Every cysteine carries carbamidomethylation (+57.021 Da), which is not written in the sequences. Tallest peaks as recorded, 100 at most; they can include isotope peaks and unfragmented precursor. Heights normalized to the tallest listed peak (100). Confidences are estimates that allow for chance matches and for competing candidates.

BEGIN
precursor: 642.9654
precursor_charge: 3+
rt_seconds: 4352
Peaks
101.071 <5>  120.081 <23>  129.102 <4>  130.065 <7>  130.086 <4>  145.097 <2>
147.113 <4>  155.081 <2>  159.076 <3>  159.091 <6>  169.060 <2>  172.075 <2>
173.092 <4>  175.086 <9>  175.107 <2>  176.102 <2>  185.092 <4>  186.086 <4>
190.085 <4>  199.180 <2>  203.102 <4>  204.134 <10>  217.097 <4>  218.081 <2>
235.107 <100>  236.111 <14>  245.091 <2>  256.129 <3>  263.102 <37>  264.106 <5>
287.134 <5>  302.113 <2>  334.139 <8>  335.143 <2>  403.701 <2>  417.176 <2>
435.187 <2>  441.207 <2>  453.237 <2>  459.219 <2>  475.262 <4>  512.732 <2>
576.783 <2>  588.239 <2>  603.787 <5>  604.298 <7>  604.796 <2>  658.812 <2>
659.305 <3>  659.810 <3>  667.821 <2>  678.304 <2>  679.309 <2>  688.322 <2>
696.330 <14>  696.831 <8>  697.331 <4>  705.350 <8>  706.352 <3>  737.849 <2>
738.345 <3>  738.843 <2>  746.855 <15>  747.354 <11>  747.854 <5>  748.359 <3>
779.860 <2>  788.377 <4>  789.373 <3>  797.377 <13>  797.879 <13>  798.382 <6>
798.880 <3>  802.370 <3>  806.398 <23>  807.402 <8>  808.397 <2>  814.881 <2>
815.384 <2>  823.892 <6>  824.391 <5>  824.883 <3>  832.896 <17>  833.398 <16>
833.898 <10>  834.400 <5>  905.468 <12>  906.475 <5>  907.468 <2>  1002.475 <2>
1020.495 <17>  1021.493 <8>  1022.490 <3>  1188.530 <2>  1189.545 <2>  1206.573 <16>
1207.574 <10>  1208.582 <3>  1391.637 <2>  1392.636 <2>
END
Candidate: DFATTGQWDVTTERDGK
Match confidence: high
Theoretical neutral mass: 1925.8755 Da; Error: -0.6 ppm; Source protein: Flavin-containing monooxygenase 3 (FMO3, P31513); Residues: 118-134
Assignments:
mz,ion
147.113,y1 +K
204.134,y2 +G
475.262,y4 +RD
604.298,y5 +E
705.350,y6 +T
806.398,y7 +T
403.701,y7++
905.468,y8 +V
453.237,y8++
1020.495,y9 +D
1206.573,y10 +W
603.787,y10++
667.821,y11++ +Q
696.330,y12++ +G
746.855,y13++ +T
797.377,y14++ +T
832.896,y15++ +A
263.102,b2 +DF
334.139,b3 +A
435.187,b4 +T
129.102,y1-H2O
130.086,y1-NH3
688.322,y6-NH3
1002.475,y9-H2O
658.812,y11-H2O++
659.305,y11-NH3++
737.849,y13-H2O++
738.345,y13-NH3++
823.892,y15-H2O++
245.091,b2-H2O
417.176,b4-H2O
235.107,a2
145.097,int. AT-CO
155.081,int. AT-H2O
159.076,int. TG
173.092,int. AT
175.107,int. TT-CO
185.092,int. TT-H2O
186.086,int. GQ
203.102,int. TT
287.134,int. TGQ
302.113,int. WD
101.071,imm Q
120.081,imm F
159.091,imm W
236.111,a2 iso1
264.106,b2 iso1
335.143,b3 iso1
659.810,y11-NH3++ iso1
696.831,y12++ iso1
697.331,y12++ iso2
706.352,y6 iso1
738.843,y13-NH3++ iso1
747.354,y13++ iso1
747.854,y13++ iso2
748.359,y13++ iso3
797.879,y14++ iso1
798.382,y14++ iso2
798.880,y14++ iso3
807.402,y7 iso1
824.391,y15-H2O++ iso1
833.398,y15++ iso1
833.898,y15++ iso2
834.400,y15++ iso3
906.475,y8 iso1
1021.493,y9 iso1
1022.490,y9 iso2
1207.574,y10 iso1
1208.582,y10 iso2

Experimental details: The sample is from Homo sapiens. Conditions of this sample: method: Q Exactive, LC-MS/MS. Precursor fragmentation: HCD.